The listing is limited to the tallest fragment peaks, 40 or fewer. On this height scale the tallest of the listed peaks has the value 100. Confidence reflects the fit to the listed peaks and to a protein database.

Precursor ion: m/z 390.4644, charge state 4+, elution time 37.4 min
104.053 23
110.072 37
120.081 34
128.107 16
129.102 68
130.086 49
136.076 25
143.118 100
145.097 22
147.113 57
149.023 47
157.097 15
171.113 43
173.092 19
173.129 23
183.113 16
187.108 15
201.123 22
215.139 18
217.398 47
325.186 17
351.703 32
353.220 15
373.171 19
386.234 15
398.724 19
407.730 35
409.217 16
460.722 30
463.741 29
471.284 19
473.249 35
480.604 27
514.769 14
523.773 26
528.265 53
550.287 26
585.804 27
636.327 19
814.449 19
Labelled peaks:
- 147.113: y1 +K
- 814.449: y7
- 407.730: y7^2
- 473.249: y8^2 +M
- 523.773: y9^2 +T
- 171.113: b2 +AV
- 129.102: y1-H2O
- 130.086: y1-NH3
- 398.724: y7-H2O^2
- 514.769: y9-H2O^2
- 550.287: y10-H2O^2
- 585.804: y11-H2O^2
- 636.327: y12-H2O^2
- 353.220: b4-H2O
- 143.118: a2
- 145.097: internal TA-CO
- 173.092: internal TA
- 173.129: internal VT-CO
- 183.113: internal VT-H2O
- 201.123: internal VT
- 104.053: imm(M)
- 110.072: imm(H)
Match: AVVTAATMSSRLSHK 0.90
Modified residues: none
Share of listed intensity explained: 60%
Protein's organism: Mus musculus
Neutral mass: 1557.828 Da
Order not fixed by the main ion series: A1-V2, V3-A6, S9-H14

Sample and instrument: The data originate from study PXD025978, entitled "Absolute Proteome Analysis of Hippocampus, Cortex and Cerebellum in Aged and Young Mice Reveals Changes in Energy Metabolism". This one is from Mus musculus. Recorded for this sample: strain: C57BL/10J; extract: SDS lysate, MED FASP LysC and trypsin digest. The protease used was trypsin. The spectra come from Q Exactive HF, and fragmentation was by HCD.